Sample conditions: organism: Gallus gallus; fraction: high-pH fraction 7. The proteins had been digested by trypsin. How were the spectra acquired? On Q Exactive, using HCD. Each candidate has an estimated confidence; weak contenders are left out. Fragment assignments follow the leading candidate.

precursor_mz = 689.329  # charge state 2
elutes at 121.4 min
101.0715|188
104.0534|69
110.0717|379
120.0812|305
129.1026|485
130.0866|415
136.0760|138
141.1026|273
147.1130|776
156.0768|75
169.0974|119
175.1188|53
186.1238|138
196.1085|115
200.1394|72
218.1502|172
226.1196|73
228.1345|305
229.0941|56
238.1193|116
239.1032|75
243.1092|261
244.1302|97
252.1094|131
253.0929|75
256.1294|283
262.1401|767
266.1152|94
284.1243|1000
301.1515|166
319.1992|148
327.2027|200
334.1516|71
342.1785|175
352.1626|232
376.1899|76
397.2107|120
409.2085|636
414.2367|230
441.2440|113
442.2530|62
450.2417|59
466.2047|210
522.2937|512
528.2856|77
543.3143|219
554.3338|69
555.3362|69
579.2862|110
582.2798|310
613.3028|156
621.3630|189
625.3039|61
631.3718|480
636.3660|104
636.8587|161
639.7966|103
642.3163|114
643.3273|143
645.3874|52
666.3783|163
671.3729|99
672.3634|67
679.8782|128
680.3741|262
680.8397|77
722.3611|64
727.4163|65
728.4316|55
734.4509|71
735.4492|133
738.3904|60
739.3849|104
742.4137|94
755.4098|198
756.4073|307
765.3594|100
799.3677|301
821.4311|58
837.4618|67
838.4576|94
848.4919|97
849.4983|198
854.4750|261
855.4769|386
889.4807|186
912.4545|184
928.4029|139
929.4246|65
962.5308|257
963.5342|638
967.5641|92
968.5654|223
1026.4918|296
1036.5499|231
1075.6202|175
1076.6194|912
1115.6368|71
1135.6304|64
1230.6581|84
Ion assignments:
- y1, 147.1130
- y2, 218.1502
- y3, 319.1992
- y4, 450.2417
- y5, 613.3028
- y7, 799.3677
- y8, 912.4545
- y9, 1026.4918
- y10++, 582.2798
- y11++, 639.7966
- b3, 352.1626
- b4, 466.2047
- b5, 579.2862
- b7, 765.3594
- b8, 928.4029
- y1-H2O, 129.1026
- y1-NH3, 130.0866
- y2-H2O, 200.1394
- b3-H2O, 334.1516
- imm M, 104.0534
- imm H, 110.0717
- imm Y, 136.0760
Top candidate: VDHNIADYMTAK [confident, 99%]
Modifications: none | Molecular formula: C59H92N16O20S | Measured neutral mass: 1376.643 Da | Peptide ends: one end was not made by the enzyme | Order not shown by the fragments: A6-D7